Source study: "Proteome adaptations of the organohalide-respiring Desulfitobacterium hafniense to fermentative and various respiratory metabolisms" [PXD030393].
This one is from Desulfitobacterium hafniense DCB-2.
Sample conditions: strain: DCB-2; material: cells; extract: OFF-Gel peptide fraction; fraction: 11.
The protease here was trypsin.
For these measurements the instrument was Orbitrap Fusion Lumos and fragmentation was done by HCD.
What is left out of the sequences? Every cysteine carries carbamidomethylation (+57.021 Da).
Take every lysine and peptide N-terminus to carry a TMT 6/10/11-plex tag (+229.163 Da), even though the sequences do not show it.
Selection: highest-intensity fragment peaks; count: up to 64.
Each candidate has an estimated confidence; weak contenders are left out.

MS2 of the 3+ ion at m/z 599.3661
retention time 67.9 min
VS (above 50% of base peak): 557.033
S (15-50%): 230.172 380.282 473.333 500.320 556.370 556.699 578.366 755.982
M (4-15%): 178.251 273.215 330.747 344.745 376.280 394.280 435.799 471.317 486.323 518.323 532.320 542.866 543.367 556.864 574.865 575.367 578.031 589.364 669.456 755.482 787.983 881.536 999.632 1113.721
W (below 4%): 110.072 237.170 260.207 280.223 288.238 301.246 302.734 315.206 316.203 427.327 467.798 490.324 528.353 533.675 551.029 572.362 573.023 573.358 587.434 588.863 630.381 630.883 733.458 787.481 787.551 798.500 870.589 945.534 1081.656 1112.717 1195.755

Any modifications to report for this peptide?
Yes, record oxidation on M4 and oxidation on M7.

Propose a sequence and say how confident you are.
KTVM(+15.99)ELM(+15.99)PK - 99%

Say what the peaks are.
230.172 is intact tag; 237.170 is y2 2+; 344.745 is b2 2+; 376.280 is y1; 394.280 is b3 2+; 467.798 is b4 2+; 473.333 is y2; 532.320 is b5 2+; 556.370 is y3-CH4SO; 578.031 is prec-CH4SO 3+; 587.434 is b1; 588.863 is b6 2+; 589.364 is b6 2+ iso1; 669.456 is y4-CH4SO; 733.458 is y4; 787.551 is b3; 798.500 is y5-CH4SO; 870.589 is b4-CH4SO; 945.534 is y6-CH4SO; 999.632 is b5-CH4SO; 1112.717 is b6-CH4SO; 1113.721 is b6-CH4SO iso1

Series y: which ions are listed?
y1, y2 and y4.

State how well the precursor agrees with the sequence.
The calculated m/z is 599.3591, so the error is +11.6 ppm.